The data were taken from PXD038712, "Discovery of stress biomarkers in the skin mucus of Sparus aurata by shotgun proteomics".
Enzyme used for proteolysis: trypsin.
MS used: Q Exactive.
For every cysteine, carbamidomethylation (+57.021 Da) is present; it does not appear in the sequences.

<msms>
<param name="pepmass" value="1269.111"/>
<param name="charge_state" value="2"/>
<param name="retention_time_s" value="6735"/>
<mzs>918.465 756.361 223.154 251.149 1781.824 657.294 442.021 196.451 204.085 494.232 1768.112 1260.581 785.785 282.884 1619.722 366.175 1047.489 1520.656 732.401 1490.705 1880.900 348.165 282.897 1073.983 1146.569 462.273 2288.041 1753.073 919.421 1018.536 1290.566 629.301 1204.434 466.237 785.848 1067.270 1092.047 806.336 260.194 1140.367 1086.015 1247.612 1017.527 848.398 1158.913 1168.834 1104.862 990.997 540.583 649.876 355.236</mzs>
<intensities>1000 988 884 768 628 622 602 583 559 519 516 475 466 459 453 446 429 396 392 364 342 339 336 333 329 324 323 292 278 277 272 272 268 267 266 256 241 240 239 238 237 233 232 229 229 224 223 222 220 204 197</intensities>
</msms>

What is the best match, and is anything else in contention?
* HIDGAYVYQNETEVGEGVNAMIK: 90%

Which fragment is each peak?
223.15 = a2, 251.15 = b2, 260.19 = y2, 348.17 = b3-H2O, 366.18 = b3, 462.27 = y4, 466.24 = a5, 494.23 = b5, 629.30 = a6, 657.29 = b6, 732.40 = y7, 756.36 = b7, 918.47 = y9, 919.42 = b8, 1017.53 = y10, 1018.54 = y10 isotope, 1047.49 = b9, 1073.98 = b20^2+, 1146.57 = y11, 1247.61 = y12, 1260.58 = parent-NH3^2+, 1290.57 = b11, 1490.71 = y14, 1520.66 = b13, 1619.72 = b14, 1781.82 = y16, 1880.90 = y17

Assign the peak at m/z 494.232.
The signal at m/z 494.232 corresponds to b5, namely the first 5 residues (HIDGA), charge 1+.